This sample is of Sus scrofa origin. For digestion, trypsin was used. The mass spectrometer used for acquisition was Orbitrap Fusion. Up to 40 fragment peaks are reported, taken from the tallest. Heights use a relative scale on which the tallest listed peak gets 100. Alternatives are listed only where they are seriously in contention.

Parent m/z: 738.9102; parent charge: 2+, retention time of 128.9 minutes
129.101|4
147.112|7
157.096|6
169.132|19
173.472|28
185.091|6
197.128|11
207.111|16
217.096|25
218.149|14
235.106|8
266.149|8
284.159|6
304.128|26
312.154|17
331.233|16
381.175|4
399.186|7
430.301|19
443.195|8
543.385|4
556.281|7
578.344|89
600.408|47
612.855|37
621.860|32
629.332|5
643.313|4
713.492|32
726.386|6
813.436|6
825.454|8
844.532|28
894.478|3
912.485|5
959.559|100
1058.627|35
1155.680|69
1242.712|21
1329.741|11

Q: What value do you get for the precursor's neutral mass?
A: It comes to 1475.806 Da, via (m/z − 1.00728) × 2.

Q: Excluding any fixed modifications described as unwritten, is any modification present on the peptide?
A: No modifications to list.

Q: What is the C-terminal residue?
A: Residue: lysine (K).

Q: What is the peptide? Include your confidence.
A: FSSPVDMLGIVLAK, very high

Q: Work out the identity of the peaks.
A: 129.10 = y1-H2O, 147.11 = y1, 157.10 = internal SP-CO, 169.13 = internal PV-CO, 185.09 = internal SP, 197.13 = internal PV, 207.11 = a2, 217.10 = b2-H2O, 218.15 = y2, 235.11 = b2, 266.15 = internal SPV-H2O, 284.16 = internal SPV, 304.13 = b3-H2O, 312.15 = internal PVD, 331.23 = y3, 399.19 = internal SPVD, 430.30 = y4, 443.20 = internal PVDM, 543.39 = y5, 556.28 = internal PVDML, 578.34 = y11++, 600.41 = y6, 612.86 = y12-H2O++, 621.86 = y12++, 713.49 = y7, 844.53 = y8, 959.56 = y9, 1058.63 = y10, 1155.68 = y11, 1242.71 = y12, 1329.74 = y13